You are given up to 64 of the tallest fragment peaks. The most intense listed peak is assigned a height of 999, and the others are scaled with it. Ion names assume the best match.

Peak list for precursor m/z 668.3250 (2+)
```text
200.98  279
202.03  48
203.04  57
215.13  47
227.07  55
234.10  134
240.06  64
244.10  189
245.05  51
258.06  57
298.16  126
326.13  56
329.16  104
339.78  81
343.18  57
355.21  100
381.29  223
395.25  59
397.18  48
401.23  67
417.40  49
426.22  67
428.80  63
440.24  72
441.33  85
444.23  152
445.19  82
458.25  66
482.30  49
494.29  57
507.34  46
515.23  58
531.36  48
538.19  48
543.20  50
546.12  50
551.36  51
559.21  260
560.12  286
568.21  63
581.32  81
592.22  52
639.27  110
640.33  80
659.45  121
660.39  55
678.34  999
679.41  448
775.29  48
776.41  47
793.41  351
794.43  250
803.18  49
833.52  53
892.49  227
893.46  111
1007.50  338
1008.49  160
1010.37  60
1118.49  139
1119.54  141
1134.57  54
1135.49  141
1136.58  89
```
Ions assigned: y2 = 234.10, y3 = 381.29, y4 = 494.29, y5 = 581.32, y6 = 678.34, y6^2 = 339.78, y7 = 793.41, y7^2 = 397.18, y8 = 892.49, y9 = 1007.50, y10 = 1135.49, b2 = 200.98, b3 = 329.16, b4 = 444.23, b5 = 543.20, y10-17 = 1118.49, b4-18 = 426.22, a5 = 515.23, prec-18^2 = 659.45, y6 M+1 = 679.41, y8 M+1 = 893.46, y9 M+1 = 1008.49, y10 M+1 = 1136.58
Shortlist:
1. AEQDVDPSLFSK (confidence 99%)
Mods: none
Calculated monoisotopic mass: 1334.6354 Da
Precursor error: +0.0 ppm
Backbone bonds with an ion: 9 of 11
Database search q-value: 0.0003
Specificity: one end was not made by the enzyme
Stretches of unproven order: A1-E2, S11-K12

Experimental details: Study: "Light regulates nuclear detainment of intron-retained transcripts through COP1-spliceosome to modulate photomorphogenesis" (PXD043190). The material is from Arabidopsis thaliana. Experimental condition: genotype: DCS5 overexpression (YFP tag); treatment: immunoprecipitation bait DCS5 (YFP tag). Proteolysis: trypsin. Instrument: Orbitrap Fusion; fragmentation: HCD. Low-resolution MS/MS; allow 0.5 m/z on fragment masses.